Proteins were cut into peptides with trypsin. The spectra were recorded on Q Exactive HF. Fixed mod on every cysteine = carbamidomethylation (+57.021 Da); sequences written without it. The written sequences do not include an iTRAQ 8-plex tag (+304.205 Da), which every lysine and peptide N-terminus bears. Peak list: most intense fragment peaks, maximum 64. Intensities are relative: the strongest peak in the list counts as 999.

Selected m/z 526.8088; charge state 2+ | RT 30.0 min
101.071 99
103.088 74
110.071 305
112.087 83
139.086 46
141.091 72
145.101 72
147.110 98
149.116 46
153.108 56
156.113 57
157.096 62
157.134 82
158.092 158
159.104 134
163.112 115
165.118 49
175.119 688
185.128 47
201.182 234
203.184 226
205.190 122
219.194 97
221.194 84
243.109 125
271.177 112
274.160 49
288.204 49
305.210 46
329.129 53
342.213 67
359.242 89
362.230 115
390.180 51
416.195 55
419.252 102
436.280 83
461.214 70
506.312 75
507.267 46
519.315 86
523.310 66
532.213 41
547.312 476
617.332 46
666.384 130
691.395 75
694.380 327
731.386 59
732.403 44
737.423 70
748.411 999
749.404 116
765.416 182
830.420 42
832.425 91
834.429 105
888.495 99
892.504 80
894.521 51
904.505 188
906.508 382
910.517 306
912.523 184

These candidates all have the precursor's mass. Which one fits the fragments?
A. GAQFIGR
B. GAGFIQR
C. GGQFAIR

Choice C (GGQFAIR). A count of matched b and y ions gives 3 for A, 3 for B and 10 for C.

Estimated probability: 95%
Assigned peaks:
mz,ion
101.071,imm(Q)
112.087,imm(R-17)
158.092,y1-17
175.119,y1
271.177,y2-17
288.204,y2
305.210,whole tag
342.213,y3-17
359.242,y3
362.230,b1
419.252,b2
506.312,y4
519.315,a3
547.312,b3
617.332,y5-17
666.384,a4
691.395,y6
694.380,b4
737.423,a5
765.416,b5